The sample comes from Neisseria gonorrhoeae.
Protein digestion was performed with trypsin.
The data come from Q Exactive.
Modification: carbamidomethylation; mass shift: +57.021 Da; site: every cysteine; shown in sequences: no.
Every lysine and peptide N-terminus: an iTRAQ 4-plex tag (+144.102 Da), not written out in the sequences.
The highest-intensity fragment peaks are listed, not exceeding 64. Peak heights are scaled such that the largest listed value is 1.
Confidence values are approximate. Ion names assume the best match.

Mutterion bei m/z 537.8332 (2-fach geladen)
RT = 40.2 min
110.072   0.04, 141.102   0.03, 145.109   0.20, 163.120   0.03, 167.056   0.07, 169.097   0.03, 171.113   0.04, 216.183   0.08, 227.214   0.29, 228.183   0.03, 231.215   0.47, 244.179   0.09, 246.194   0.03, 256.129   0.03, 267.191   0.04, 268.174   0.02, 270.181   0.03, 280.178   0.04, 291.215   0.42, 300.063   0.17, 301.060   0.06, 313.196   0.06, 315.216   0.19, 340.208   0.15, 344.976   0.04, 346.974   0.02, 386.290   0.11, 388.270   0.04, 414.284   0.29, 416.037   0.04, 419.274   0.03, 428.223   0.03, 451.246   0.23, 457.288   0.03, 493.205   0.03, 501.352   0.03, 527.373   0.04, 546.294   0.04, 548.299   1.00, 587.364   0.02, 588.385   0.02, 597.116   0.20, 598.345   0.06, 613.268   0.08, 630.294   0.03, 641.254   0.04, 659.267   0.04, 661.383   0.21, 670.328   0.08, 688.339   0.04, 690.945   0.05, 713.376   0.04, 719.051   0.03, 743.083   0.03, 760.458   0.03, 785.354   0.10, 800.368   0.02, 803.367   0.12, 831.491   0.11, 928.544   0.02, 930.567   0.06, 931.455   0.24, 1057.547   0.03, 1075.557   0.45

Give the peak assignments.
m/z 145.109: whole tag
m/z 171.113: internal AV
m/z 216.183: a1
m/z 244.179: b1
m/z 291.215: y1
m/z 315.216: b2
m/z 386.290: a3
m/z 414.284: b3
m/z 451.246: y2
m/z 527.373: b4
m/z 548.299: y3
m/z 661.383: y4
m/z 760.458: y5
m/z 831.491: y6

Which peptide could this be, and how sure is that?
VAVLPCK
P(correct): 0.99

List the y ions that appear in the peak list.
y1, y2, y3, y4, y5 and y6.

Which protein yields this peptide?
Glucokinase (glk, Q5F8Q0), residues 37 to 43.